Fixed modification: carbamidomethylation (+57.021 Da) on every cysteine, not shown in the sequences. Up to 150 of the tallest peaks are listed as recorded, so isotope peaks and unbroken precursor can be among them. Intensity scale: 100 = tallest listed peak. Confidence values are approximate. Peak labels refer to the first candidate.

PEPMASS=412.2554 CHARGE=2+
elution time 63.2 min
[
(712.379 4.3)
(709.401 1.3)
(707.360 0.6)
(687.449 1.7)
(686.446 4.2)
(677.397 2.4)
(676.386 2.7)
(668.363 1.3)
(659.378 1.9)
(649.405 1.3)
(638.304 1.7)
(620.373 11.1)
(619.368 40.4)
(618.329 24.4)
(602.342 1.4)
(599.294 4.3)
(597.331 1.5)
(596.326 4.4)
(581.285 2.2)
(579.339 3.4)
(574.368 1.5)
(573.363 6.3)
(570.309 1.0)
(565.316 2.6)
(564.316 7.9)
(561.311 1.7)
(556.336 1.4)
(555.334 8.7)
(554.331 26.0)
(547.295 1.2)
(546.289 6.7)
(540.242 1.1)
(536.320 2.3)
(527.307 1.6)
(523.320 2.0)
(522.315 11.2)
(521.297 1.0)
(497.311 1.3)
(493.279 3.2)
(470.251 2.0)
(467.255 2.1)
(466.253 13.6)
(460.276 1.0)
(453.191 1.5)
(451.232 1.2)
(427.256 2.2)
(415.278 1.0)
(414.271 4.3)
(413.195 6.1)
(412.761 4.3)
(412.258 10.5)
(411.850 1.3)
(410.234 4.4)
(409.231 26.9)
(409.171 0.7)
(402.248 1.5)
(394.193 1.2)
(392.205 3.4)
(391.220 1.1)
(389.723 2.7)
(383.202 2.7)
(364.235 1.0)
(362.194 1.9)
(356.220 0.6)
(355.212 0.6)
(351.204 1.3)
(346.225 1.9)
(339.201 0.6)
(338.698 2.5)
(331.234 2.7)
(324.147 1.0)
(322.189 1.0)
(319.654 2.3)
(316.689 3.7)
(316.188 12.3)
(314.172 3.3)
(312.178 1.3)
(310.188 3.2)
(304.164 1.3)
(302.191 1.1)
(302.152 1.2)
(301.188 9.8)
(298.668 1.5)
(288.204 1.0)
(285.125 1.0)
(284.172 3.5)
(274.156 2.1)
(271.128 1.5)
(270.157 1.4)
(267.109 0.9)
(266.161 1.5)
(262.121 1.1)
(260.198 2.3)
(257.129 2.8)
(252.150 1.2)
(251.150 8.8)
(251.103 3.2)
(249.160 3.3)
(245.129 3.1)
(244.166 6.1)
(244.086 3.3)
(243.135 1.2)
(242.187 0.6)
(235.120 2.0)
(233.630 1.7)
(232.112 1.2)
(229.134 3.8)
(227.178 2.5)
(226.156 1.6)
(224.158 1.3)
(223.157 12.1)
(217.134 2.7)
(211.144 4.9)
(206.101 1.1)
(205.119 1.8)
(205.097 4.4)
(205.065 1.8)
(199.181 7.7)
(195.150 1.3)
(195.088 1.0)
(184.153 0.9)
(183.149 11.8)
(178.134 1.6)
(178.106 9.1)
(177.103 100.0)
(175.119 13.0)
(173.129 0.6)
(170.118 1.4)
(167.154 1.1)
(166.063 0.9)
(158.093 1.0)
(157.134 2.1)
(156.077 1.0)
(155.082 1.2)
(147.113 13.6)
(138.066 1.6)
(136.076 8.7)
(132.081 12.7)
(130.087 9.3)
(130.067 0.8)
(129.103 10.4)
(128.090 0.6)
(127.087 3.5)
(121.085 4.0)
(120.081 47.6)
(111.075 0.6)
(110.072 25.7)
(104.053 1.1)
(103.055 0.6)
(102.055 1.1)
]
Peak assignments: 147.113: y1 +K, 260.198: y2 +I, 331.234: y3 +A, 460.276: y4 +E, 573.363: y5 +L, 686.446: y6 +L, 251.150: b2 +HL, 364.235: b3 +L, 493.279: b4 +E, 564.316: b5 +A, 129.103: y1-H2O, 130.087: y1-NH3, 242.187: y2-H2O, 346.225: b3-H2O, 223.157: a2, 536.320: a5, 412.258: precursor^2, 102.055: imm. E, 110.072: imm. H, 111.075: imm. H+i, 224.158: a2+i, 412.761: precursor^2+i, 565.316: b5+i, 574.368: y5+i, 687.449: y6+i
Peptide matches:
- HLLEAIK	more likely than not, 65%
- HILEALK	less likely, 20%
Observed mass: 822.496 Da

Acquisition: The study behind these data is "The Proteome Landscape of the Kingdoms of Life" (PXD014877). Recorded for this sample: organism: Gallus gallus; fraction: high-pH fraction 7. The sample was digested using trypsin. The instrument was Q Exactive, and the fragmentation method was HCD.